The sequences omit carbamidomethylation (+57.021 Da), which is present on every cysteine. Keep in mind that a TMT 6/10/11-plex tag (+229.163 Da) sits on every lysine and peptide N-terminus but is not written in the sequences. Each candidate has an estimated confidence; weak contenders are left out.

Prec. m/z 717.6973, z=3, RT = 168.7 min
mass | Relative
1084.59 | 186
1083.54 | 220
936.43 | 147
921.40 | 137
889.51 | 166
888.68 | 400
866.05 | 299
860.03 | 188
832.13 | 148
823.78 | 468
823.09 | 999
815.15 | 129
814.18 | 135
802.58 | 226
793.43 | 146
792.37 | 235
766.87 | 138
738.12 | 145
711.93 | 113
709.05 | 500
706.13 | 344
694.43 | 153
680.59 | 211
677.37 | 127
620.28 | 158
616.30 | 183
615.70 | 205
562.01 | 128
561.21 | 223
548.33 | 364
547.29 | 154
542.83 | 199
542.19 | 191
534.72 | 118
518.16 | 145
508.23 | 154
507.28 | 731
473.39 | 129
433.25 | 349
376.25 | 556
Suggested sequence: VAFFGQGFFEDEDGK
Probability: 99%
Close rivals: none in contention
Calculated monoisotopic mass: 2150.0726 Da | Precursor mass error: -1.2 ppm | Matched intensity: 46% | Bonds covered: 10 of 14 | Protein: Isoform 4 of Dedicator of cytokinesis protein 9 (DOCK9, Q9BZ29-4) | Organism: Homo sapiens | Observed mass: 2150.070 Da | Order taken from the database: V1-F3, G5-G7
Assigned peaks: 376.25 [y1] | 433.25 [y2] | 548.33 [y3] | 677.37 [y4] | 792.37 [y5] | 921.40 [y6] | 534.72 [y7 2+] | 547.29 [b3] | 694.43 [b4] | 936.43 [b7] | 1083.54 [b8] | 542.19 [b8 2+] | 615.70 [b9 2+] | 680.59 [b10 2+] | 738.12 [b11 2+] | 802.58 [b12 2+] | 860.03 [b13 2+] | 888.68 [b14 2+] | 711.93 [p-H2O 3+] | 793.43 [y5 isotope] | 1084.59 [b8 isotope]

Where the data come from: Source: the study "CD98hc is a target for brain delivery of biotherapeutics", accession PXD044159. The sample analysed here came from Homo sapiens. Digest: trypsin. These are CID spectra acquired on Orbitrap Fusion. MS2 resolution: low (0.5 m/z tolerance).